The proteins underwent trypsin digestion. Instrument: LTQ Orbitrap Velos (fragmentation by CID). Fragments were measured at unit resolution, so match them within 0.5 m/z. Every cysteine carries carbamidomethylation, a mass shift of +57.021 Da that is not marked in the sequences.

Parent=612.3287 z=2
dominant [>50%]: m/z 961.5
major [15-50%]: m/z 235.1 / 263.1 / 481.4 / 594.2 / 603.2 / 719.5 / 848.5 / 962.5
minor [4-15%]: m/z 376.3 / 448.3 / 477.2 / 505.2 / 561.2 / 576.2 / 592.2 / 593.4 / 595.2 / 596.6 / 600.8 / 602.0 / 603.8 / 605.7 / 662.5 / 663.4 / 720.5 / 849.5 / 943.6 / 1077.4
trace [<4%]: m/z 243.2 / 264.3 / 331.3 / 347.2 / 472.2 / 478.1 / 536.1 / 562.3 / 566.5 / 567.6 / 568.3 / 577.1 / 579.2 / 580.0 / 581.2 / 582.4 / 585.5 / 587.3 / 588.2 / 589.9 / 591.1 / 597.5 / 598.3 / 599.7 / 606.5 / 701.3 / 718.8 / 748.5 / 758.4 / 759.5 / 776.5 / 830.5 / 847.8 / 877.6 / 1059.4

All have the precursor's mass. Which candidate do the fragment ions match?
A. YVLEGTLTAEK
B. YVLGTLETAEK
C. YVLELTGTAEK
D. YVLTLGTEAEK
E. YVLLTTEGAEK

Candidate A.

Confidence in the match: 99%
Annotation:
- y3, 347.2
- y4, 448.3
- y5, 561.2
- y6, 662.5
- y7, 719.5
- y8, 848.5
- y9, 961.5
- y9++, 481.4
- b2, 263.1
- b3, 376.3
- b4, 505.2
- b7, 776.5
- b8, 877.6
- y8-H2O, 830.5
- y9-H2O, 943.6
- b7-H2O, 758.4
- a2, 235.1
- parent-H2O++, 603.2
- y7 M+1, 720.5
- b7-H2O M+1, 759.5
- y8 M+1, 849.5
- y9 M+1, 962.5